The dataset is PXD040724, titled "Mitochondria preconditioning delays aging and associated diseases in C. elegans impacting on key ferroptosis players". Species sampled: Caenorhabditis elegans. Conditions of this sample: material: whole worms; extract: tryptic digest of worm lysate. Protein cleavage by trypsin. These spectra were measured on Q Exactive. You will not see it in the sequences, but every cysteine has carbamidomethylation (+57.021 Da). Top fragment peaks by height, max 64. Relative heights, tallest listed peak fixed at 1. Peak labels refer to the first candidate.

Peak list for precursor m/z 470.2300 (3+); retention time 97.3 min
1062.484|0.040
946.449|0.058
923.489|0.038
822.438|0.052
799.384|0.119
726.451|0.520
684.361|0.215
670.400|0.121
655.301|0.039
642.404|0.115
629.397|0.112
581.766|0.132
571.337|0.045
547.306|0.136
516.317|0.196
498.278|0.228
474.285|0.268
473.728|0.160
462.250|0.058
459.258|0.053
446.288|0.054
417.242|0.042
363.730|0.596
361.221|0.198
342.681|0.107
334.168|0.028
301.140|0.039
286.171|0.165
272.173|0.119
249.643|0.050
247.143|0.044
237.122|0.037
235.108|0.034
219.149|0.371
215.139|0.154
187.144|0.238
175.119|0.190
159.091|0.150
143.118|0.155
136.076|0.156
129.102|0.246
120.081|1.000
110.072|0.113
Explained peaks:
- y(1) +R, 175.119
- y(3) +SV, 361.221
- y(4) +H, 498.278
- y(4)^2+, 249.643
- y(5) +W, 684.361
- y(5)^2+, 342.681
- y(6) +D, 799.384
- y(7) +F, 946.449
- y(7)^2+, 473.728
- y(9)^2+ +TD, 581.766
- y(10)^2+ +F, 655.301
- b(2) +VF, 247.143
- y(5)-NH3^2+, 334.168
- a(2), 219.149
- imm(H), 110.072
- imm(F), 120.081
- imm(W), 159.091
Interpretation: VFTDFDWHSVR 90%
Mods: none
Molecular formula: C66H89N17O18
Mass error: +7.8 ppm
Share of listed intensity explained: 46%
Organism: Caenorhabditis elegans
Precursor neutral mass: 1407.668 Da
Order taken from the database: T3-D4, S9-V10